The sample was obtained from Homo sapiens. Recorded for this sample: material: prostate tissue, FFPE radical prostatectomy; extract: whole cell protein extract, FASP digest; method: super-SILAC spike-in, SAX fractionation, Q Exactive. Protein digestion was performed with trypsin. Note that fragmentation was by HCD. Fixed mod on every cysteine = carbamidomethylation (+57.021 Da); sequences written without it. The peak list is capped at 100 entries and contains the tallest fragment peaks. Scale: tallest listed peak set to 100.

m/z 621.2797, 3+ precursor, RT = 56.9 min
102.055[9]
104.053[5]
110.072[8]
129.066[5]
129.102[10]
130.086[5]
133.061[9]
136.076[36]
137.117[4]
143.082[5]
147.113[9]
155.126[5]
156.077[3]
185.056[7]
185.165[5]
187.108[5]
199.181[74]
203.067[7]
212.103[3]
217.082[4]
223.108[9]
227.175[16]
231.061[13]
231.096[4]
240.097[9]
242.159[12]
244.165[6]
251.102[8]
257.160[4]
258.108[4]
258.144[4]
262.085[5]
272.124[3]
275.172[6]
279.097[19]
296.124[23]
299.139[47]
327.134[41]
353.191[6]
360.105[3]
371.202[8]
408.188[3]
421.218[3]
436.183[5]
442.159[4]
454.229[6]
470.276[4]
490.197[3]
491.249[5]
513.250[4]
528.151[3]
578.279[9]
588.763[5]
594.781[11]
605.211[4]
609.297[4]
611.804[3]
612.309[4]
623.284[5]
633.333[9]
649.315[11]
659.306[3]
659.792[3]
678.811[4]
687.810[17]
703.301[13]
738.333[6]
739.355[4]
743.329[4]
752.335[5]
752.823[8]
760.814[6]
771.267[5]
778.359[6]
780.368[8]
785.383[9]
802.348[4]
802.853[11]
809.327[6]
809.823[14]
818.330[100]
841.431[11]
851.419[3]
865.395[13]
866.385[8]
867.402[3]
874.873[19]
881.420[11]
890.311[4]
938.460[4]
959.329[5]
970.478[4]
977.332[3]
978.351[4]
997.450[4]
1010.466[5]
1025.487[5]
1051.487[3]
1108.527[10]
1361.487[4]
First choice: LIN[+0.9840]DCHGSVSEASSEQK
Match probability: 0.99
Mods: deamidation on N3
Molecular formula: C74H120N22O32S
Calculated monoisotopic mass: 1860.8160 Da
Mass error: +0.7 ppm
Bond coverage: 14 of 16
Source protein: Lipopolysaccharide-responsive and beige-like anchor protein (LRBA, P50851)
Assigned peaks:
- Imm-E, 102.055
- Imm-H, 110.072
- y1-H2O+, 129.102
- y1-NH3+, 130.086
- y1+, 147.113
- a2+, 199.181
- b2+, 227.175
- y2-H2O+, 257.160
- y2-NH3+, 258.144
- y2+, 275.172
- y4+, 491.249
- internal N[+0.9840]DCH, 528.151
- y5+, 578.279
- y12++, 623.284
- y6+, 649.315
- y13++, 703.301
- y14++, 760.814
- y7+, 778.359
- y15-H2O++, 809.327
- y15-NH3++, 809.823
- y15++, 818.330
- y8+, 865.395
- y16++, 874.873
- b9+, 997.450
- y10+, 1051.487
- y11+, 1108.527